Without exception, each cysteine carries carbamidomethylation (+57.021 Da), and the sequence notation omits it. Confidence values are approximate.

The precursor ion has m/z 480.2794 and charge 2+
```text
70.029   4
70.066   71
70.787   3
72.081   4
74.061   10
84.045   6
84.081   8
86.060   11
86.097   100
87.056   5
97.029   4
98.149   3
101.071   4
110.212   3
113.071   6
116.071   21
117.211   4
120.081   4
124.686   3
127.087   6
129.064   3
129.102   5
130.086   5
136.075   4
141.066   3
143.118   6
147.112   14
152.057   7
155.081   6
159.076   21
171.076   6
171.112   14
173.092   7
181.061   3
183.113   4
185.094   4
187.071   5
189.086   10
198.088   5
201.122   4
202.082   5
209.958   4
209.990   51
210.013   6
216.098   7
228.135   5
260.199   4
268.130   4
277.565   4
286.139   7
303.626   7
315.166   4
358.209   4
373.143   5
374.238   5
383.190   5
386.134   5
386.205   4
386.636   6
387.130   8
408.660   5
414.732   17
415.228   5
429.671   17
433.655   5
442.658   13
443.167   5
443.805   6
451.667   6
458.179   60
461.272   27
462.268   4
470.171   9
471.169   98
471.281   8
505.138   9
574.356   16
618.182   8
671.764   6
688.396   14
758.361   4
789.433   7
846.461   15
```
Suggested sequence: LGTNISNLK (0.99)
Chemical formula: C41H74N12O14; Precursor mass error: -0.5 ppm; Share of listed intensity explained: 32%; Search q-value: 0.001; Organism: Dictyostelium discoideum; Precursor neutral mass: 958.544 Da
Identified fragments: 74.061 Imm-T, 84.081 Imm-K-NH3, 86.097 Imm-L/I, 87.056 Imm-N, 129.102 y1-H2O, 130.086 y1-NH3, 143.118 a2, 147.112 y1, 171.112 b2, 260.199 y2, 315.166 NIS internal, 358.209 a4, 374.238 y3, 386.205 b4, 414.732 y8-H2O^2+, 415.228 y8-NH3^2+, 461.272 y4, 471.281 parent-H2O^2+, 574.356 y5, 688.396 y6, 789.433 y7, 846.461 y8

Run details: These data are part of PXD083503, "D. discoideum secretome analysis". Sample species: Dictyostelium discoideum. The sample: material: culture supernatant (secretome); treatment: starvation; time: 6 h; medium: phosphate buffer-sorbitol with 100 µM CaCl2. For digestion, trypsin was used. Data acquired on Q Exactive.